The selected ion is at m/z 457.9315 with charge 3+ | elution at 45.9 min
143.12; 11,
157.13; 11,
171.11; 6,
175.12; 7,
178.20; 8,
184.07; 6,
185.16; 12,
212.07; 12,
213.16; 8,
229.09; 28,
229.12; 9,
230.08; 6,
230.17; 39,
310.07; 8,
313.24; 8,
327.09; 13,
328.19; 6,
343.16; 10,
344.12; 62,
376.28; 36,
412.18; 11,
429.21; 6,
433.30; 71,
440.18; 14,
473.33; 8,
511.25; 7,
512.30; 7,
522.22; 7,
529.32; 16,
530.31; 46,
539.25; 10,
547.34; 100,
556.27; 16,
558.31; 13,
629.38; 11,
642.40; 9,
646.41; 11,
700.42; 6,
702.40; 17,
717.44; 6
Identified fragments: 376.28 is y1 | 433.30 is y2 | 547.34 is y3 | 646.41 is y4 | 717.44 is y5 | 229.09 is b2 | 344.12 is b3 | 556.27 is b5 | 530.31 is y3-NH3 | 700.42 is y5-NH3 | 212.07 is b2-NH3 | 327.09 is b3-NH3 | 440.18 is b4-NH3 | 539.25 is b5-NH3 | 143.12 is VA-CO internal | 171.11 is VA internal | 185.16 is LV-CO internal | 213.16 is LV internal | 229.12 is DL internal | 230.08 is ND internal | 328.19 is DLV internal | 343.16 is NDL internal | 230.17 is intact tag
Best hit: NNDLVVAVNGK[+229.1629], very high
Formula: C56[13C]4H103N16[15N]O19
Monoisotopic mass: 1370.7721 Da
Error: +0.4 ppm
Matched intensity: 77%
Cleavages seen: 8 of 10
Protein match: Na(+)/H(+) exchange regulatory cofactor NHE-RF3 (Pdzk1, Q9JIL4)
Residues: 284-294
Organism: Mus musculus
Order not shown by the fragments: L4-V5

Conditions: Biological source: Mus musculus. The protein sample was treated with trypsin for digestion. Precursors were fragmented using HCD; instrument: Orbitrap Fusion Lumos.